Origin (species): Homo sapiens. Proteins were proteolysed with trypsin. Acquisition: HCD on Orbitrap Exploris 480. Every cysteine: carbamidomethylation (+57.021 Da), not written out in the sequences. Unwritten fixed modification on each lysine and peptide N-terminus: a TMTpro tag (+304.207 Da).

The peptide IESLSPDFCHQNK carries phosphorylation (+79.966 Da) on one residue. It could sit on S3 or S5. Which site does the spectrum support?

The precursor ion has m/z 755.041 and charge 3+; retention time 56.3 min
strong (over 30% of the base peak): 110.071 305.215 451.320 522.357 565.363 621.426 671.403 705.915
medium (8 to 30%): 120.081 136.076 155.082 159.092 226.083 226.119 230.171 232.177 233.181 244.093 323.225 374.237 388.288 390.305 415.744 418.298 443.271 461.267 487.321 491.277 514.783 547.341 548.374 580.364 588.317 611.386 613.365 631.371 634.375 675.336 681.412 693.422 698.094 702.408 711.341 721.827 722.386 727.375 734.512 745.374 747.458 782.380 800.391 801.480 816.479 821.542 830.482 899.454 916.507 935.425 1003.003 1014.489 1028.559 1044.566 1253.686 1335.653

Putting the modification on S5 matches b3 at 634.375 and b4 at 747.458; putting it on S3 does not. The modification is assigned to S5: IESLS[Phospho]PDFCHQNK.

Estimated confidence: 99%
Fragment assignments:
110.071  H immonium
120.081  F immonium
305.215  intact tag
390.305  a1
415.744  y4++
418.298  b1
451.320  y1
547.341  b2
565.363  y2
634.375  b3
675.336  y8++
693.422  y3
722.386  precursor-H3PO4+++
747.458  b4
816.479  b5-H3PO4
830.482  y4
1028.559  b7-H3PO4
1335.653  b9-H3PO4